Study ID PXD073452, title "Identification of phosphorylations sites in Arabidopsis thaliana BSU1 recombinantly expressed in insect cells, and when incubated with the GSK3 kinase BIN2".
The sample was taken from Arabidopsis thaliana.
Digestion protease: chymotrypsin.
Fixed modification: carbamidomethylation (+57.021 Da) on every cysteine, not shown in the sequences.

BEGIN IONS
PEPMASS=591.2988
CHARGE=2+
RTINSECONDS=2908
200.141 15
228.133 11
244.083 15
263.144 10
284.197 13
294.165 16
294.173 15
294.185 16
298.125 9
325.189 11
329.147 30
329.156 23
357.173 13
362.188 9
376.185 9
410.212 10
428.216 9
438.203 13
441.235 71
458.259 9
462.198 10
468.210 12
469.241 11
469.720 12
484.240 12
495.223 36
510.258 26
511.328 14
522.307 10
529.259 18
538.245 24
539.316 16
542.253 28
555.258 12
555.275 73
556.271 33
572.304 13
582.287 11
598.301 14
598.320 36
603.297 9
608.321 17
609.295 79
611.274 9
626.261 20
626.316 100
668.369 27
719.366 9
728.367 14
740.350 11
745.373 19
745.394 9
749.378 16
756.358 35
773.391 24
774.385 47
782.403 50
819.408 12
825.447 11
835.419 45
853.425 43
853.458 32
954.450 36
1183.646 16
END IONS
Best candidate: NLPTIENAFY
ID confidence: 0.99
Lower-ranked matches: none
Mods: none
Monoisotopic mass: 1180.5764 Da
Share of listed intensity explained: 42%
Neutral mass: 1180.583 Da
Termini: one end was not made by the enzyme
Matched peaks: 200.141 = a2 | 228.133 = b2 | 325.189 = b3 | 329.147 = y2 | 357.173 = IEN internal | 441.235 = PTIE internal | 462.198 = ENAF internal | 539.316 = b5 | 555.275 = PTIEN internal | 582.287 = parent-H2O++ | 626.316 = PTIENA internal | 668.369 = b6 | 756.358 = y6 | 782.403 = b7 | 825.447 = a8 | 835.419 = b8-H2O | 853.425 = b8 | 954.450 = y8